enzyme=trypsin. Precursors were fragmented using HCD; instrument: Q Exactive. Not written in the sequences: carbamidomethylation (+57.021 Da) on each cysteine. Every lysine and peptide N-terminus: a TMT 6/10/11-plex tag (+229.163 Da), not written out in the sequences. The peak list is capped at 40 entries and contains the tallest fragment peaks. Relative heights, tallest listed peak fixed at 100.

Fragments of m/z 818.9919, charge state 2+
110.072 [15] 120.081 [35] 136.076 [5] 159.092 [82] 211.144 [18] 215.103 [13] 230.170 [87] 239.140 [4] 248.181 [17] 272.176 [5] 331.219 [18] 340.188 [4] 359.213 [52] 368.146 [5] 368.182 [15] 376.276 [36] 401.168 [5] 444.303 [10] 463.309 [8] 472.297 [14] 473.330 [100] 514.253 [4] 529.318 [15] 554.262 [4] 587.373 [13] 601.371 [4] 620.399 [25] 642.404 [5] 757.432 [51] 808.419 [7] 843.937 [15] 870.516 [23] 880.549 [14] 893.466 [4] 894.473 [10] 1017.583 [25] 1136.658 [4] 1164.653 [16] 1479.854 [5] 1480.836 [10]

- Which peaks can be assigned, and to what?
  - 376.276: y1
- 473.330: y2
- 620.399: y3
- 880.549: y5
- 359.213: b1
- 472.297: b2
- 529.318: b3
- 642.404: b4
- 757.432: b5
- 870.516: b6
- 1017.583: b7
- 1164.653: b8
- 331.219: a1
- 444.303: a2
- 1136.658: a8
- 120.081: immonium F
- 230.170: cleaved tag

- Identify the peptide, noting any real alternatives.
    EIGLDLFFPK (0.99)

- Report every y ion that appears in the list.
  y1, y2, y3 and y5.